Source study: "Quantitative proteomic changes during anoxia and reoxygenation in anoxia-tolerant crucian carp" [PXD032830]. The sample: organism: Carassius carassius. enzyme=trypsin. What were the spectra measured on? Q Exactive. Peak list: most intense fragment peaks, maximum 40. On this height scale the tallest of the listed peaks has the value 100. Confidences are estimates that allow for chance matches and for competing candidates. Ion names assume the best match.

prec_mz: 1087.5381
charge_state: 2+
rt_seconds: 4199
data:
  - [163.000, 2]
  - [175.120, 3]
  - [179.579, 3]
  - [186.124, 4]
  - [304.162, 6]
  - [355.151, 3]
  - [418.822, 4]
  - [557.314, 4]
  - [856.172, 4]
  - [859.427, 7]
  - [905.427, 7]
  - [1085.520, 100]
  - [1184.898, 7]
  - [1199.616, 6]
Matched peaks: [(175.120, "y1"), (186.124, "internal-GK"), (304.162, "y2"), (859.427, "y8"), (1085.520, "y10")]
Top hit: AIGKDDFTQIPEGVNGVEER (prob. 60%)
Neutral mass: 2173.062 Da